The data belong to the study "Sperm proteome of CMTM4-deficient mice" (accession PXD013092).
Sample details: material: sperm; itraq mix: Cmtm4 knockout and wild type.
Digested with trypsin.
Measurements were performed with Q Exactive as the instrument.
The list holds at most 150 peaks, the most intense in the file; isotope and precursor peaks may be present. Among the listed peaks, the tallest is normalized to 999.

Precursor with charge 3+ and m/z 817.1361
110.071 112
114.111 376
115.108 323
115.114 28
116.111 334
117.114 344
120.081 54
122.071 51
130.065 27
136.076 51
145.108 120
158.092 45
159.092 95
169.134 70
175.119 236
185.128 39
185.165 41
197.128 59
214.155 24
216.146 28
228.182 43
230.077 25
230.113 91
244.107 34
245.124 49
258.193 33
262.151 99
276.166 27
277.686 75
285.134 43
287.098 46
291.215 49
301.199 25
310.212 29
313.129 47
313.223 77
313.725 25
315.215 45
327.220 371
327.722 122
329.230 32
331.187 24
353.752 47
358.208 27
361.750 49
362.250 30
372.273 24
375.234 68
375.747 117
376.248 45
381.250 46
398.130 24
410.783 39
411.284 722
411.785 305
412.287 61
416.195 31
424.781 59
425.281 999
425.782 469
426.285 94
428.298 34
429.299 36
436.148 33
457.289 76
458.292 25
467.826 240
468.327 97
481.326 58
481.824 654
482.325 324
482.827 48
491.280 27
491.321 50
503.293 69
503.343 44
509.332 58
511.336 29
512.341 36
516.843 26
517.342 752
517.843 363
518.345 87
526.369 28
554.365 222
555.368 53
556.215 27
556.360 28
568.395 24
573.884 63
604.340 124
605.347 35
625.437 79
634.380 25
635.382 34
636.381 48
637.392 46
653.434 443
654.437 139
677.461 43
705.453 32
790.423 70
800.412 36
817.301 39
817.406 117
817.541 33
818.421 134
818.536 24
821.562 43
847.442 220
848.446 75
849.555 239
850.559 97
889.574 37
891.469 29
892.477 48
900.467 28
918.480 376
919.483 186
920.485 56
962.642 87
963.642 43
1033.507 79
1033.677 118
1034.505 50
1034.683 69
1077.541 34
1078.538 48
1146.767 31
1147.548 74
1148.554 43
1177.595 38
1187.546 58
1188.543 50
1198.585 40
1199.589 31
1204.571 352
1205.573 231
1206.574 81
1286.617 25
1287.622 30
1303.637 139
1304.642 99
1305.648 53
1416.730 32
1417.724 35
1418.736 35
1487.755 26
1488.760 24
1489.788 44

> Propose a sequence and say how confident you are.
(+144.10)-HK(+144.10)VPVIALVGNDAGWTQISR (99%)

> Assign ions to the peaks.
110.07 immonium H, 114.11 tag reporter, 115.11 tag reporter, 115.11 tag reporter, 116.11 tag reporter, 117.11 tag reporter, 145.11 cleaved tag, 158.09 y1-17, 159.09 immonium W, 169.13 int(VP-28), 175.12 y1, 185.13 int(IA), 197.13 int(VP), 230.08 int(ND), 230.11 int(TQ), 244.11 int(GW), 245.12 y2-17, 262.15 y2, 277.69 b2(2+), 287.10 int(GND), 310.21 int(PVI), 327.22 b3(2+), 327.72 b3(2+) iso1, 358.21 y3-17, 372.27 int(K(+144.10)V), 375.23 y3, 375.75 b4(2+), 376.25 b4(2+) iso1, 381.25 int(PVIA), 416.20 int(WTQ), 425.28 b5(2+), 425.78 b5(2+) iso1, 426.29 b5(2+) iso2, 481.82 b6(2+), 482.33 b6(2+) iso1, 482.83 b6(2+) iso2, 503.29 y4, 517.34 b7(2+), 517.84 b7(2+) iso1, 518.35 b7(2+) iso2, 526.37 a2, 554.37 b2, 555.37 b2 iso1, 568.40 int(K(+144.10)VPV), 573.88 b8(2+), 604.34 y5, 605.35 y5 iso1, 625.44 a3, 653.43 b3, 654.44 b3 iso1, 790.42 y6, 821.56 a5, 847.44 y7, 848.45 y7 iso1, 849.56 b5, 850.56 b5 iso1, 900.47 y8-18, 918.48 y8, 919.48 y8 iso1, 920.49 y8 iso2, 962.64 b6, 963.64 b6 iso1, 1033.51 y9, 1033.68 b7, 1034.51 y9 iso1, 1034.68 b7 iso1, 1146.77 b8, 1147.55 y10, 1148.55 y10 iso1, 1187.55 y11-17, 1188.54 y11-17 iso1, 1204.57 y11, 1205.57 y11 iso1, 1206.57 y11 iso2, 1286.62 y12-17, 1287.62 y12-17 iso1, 1303.64 y12, 1304.64 y12 iso1, 1305.65 y12 iso2, 1416.73 y13, 1417.72 y13 iso1, 1418.74 y13 iso2, 1487.76 y14, 1488.76 y14 iso1

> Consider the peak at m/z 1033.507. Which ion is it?
The signal at m/z 1033.507 is annotated y9: the last 9 residues (DAGWTQISR), charge 1+.

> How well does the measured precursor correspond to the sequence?
The error is +0.8 ppm, given a calculated m/z of 817.1354.